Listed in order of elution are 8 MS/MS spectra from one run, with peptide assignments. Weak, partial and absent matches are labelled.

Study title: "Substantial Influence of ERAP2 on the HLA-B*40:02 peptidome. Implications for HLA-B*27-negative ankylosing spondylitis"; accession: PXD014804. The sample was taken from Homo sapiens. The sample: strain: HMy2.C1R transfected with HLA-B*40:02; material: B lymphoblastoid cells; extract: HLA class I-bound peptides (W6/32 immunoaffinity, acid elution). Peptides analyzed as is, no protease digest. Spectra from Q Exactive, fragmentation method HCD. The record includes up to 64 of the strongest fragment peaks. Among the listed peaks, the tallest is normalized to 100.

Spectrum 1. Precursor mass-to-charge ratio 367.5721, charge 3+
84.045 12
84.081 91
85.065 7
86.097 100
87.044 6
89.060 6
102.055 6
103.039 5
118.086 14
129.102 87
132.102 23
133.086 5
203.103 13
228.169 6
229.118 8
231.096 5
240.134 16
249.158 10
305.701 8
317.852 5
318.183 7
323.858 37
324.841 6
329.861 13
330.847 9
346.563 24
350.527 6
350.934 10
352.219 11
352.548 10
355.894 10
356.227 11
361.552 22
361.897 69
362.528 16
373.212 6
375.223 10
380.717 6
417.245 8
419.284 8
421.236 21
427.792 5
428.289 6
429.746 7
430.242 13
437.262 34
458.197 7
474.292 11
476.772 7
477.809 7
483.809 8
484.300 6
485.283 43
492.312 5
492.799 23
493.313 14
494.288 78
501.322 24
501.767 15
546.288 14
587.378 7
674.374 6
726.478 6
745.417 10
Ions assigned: none
Peptide: not identified

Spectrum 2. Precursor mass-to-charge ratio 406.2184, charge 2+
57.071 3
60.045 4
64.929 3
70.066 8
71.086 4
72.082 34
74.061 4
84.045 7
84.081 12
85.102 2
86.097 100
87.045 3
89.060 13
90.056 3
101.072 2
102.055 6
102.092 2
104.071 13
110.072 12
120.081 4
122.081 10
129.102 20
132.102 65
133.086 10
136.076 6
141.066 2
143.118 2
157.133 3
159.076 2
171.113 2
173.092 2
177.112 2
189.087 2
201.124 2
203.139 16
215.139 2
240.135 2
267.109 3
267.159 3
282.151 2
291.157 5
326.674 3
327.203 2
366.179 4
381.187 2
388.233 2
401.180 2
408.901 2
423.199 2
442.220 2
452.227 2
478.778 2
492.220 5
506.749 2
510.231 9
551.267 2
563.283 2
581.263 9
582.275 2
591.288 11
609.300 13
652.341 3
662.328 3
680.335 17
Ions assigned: {"y(1)": 132.102, "y(2)": 203.139, "b(3)": 366.179, "b(4)": 423.199, "b(5)": 510.231, "b(6)": 609.300, "b(7)": 680.335, "b(5)-H2O": 492.220, "b(6)-H2O": 591.288, "b(7)-H2O": 662.328, "a(2)": 201.124, "a(7)": 652.341, "internal-VA-CO": 143.118, "internal-VA": 171.113, "internal-EH": 267.109, "internal-HGSV": 381.187, "Imm-S": 60.045, "Imm-V": 72.082, "Imm-E-H2O": 84.045, "Imm-L/I": 86.097, "Imm-E": 102.055, "Imm-H": 110.072}
Peptide: VEHGSVAL (90%)
Mods: none
Chemical formula: C35H58N10O12
Intensity explained: 64%
Protein's organism: Homo sapiens
Order not shown by the fragments: V1-H3

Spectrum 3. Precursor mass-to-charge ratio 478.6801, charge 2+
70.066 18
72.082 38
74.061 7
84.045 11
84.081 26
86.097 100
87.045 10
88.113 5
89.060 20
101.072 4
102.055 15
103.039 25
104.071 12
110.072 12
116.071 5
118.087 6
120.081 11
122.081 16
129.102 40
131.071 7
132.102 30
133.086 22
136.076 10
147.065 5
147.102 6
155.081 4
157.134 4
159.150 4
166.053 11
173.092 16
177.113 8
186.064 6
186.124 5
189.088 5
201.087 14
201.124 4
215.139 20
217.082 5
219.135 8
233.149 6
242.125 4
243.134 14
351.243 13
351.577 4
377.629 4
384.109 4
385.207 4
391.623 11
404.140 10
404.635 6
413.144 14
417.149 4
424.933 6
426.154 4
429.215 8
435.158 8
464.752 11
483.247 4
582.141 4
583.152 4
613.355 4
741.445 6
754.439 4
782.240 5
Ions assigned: none
Peptide: unidentified

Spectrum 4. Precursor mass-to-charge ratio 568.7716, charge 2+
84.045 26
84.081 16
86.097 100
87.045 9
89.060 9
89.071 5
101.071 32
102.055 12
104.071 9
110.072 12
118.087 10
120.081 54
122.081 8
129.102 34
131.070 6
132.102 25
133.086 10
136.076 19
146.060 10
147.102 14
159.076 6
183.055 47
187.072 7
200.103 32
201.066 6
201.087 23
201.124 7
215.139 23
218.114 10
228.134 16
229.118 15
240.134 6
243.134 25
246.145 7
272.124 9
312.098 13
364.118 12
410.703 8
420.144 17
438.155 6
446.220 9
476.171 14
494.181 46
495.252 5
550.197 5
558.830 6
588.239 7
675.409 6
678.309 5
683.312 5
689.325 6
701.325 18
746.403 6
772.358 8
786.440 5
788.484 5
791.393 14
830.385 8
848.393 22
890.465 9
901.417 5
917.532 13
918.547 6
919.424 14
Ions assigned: {"y(2)": 218.114, "b(2)": 187.072, "b(5)": 588.239, "b(6)": 701.325, "b(7)": 848.393, "b(8)": 919.424, "y(2)-H2O": 200.103, "y(2)-NH3": 201.087, "y(3)-NH3": 272.124, "b(6)-H2O": 683.312, "b(7)-H2O": 830.385, "b(8)-H2O": 901.417, "a(2)": 159.076, "Imm-E-H2O": 84.045, "Imm-L/I": 86.097, "Imm-Q": 101.071, "Imm-E": 102.055, "Imm-H": 110.072, "Imm-F": 120.081, "Imm-Y": 136.076}
Peptide: GEHTYLFAQA (95%)
Mods: none
Chemical formula: C52H73N13O16
Intensity explained: 44%
Protein's organism: Homo sapiens
Order not shown by the fragments: G1-E2, H3-Y5, Q9-A10

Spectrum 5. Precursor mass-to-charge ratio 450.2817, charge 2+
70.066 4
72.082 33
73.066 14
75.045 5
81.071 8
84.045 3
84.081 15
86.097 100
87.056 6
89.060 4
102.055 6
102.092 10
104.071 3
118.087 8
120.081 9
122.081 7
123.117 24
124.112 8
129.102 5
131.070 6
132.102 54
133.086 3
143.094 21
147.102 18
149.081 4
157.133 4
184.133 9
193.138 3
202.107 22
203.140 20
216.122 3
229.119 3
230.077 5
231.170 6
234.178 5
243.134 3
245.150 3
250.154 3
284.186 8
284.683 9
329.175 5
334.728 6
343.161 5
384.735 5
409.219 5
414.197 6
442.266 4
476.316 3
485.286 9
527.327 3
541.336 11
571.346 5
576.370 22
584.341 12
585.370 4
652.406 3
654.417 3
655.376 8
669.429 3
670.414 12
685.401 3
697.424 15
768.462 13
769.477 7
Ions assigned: {"y(1)": 132.102, "y(2)": 203.140, "b(6)": 584.341, "b(7)": 697.424, "b(8)": 768.462, "b(8)++": 384.735, "a(7)": 669.429, "Imm-V": 72.082, "Imm-E-H2O": 84.045, "Imm-K-NH3": 84.081, "Imm-L/I": 86.097, "Imm-E": 102.055}
Peptide: KELGVGIAL (70%) or none of these (30%)

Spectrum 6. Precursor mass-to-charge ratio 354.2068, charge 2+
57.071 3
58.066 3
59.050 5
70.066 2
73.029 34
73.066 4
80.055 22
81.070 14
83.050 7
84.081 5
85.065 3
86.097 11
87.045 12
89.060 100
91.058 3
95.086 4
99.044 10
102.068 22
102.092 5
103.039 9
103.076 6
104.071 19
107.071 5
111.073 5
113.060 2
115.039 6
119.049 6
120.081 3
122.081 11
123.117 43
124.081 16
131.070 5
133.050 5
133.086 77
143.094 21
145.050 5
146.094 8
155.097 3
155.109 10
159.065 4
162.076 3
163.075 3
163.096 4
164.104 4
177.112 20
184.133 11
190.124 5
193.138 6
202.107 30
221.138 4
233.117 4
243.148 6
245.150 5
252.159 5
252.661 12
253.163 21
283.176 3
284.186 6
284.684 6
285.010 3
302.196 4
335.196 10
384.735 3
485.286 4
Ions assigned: none
Peptide: no confident match

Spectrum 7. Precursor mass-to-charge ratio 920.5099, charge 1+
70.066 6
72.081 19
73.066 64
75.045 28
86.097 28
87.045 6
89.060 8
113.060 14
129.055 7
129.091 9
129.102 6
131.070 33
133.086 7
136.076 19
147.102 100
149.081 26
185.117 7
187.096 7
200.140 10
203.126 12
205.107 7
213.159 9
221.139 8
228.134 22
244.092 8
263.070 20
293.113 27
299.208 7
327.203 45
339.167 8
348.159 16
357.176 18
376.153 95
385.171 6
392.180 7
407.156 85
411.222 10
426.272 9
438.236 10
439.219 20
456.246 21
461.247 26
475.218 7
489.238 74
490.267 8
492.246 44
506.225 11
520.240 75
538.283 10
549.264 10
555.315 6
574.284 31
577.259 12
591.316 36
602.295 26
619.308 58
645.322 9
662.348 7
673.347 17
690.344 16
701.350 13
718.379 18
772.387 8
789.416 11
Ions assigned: {"b(2)": 293.113, "b(3)": 407.156, "b(4)": 520.240, "b(5)": 619.308, "b(6)": 718.379, "b(7)": 789.416, "b(6)-NH3": 701.350, "b(7)-NH3": 772.387, "a(4)": 492.246, "a(5)": 591.316, "internal-NLV": 327.203, "internal-ENL-H2O": 339.167, "internal-ENL": 357.176, "internal-NLVV": 426.272, "internal-ENLV": 456.246, "Imm-V": 72.081, "Imm-L/I": 86.097, "Imm-Y": 136.076}
Peptide: YENLVVAL (90%)
Mods: none
Chemical formula: C43H69N9O13
Intensity explained: 38%
Protein's organism: Homo sapiens
Order not shown by the fragments: Y1-E2

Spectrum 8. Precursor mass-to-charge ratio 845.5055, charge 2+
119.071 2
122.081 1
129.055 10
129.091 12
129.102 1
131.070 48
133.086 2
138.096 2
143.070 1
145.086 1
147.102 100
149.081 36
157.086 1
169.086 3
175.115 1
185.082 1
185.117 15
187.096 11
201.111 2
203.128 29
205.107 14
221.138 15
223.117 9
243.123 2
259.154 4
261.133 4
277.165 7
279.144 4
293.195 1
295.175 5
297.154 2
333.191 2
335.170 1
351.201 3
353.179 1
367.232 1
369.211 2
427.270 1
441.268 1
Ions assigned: none
Peptide: no reliable match